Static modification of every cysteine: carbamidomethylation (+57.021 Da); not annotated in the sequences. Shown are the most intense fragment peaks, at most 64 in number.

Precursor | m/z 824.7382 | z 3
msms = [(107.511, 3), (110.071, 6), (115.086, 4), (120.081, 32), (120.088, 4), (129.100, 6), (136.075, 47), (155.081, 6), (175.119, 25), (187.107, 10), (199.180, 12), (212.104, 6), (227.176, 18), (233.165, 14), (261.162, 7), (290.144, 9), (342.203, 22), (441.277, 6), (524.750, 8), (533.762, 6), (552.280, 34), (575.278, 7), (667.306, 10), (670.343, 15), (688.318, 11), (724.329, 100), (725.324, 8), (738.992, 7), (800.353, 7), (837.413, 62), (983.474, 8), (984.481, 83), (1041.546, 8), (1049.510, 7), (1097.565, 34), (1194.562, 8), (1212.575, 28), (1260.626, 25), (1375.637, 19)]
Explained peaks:
120.08 → imm. F
136.08 → imm. Y
175.12 → y1
199.18 → a2
227.18 → b2
233.17 → int(LF-CO)
261.16 → int(LF)
290.14 → y2
342.20 → b3
441.28 → b4
552.28 → y4
667.31 → y5
670.34 → b7
724.33 → y6
837.41 → y7
983.47 → b10
984.48 → y8
1097.57 → y9
1194.56 → b12-H2O
1212.58 → b12
1260.63 → y10
1375.64 → b13
Leading candidate: LLDVGGDPDTTQYLFLGDYVDR, probability 99%
PTMs: none | Elemental formula: C111H166N26O38 | Calculated mass: 2471.1856 Da | Error: +2.9 ppm | Matched intensity: 84% | Backbone bonds with an ion: 14 of 21 | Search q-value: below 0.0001 | Protein's organism: Toxoplasma gondii | Observed mass: 2471.193 Da

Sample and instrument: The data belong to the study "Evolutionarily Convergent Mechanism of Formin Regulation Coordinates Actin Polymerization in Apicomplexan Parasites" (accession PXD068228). The analysed material came from Toxoplasma gondii ME49. Sample details: strain: ME49; extract: in-gel tryptic digest. The protease used was trypsin. The instrument in this experiment was Orbitrap Eclipse.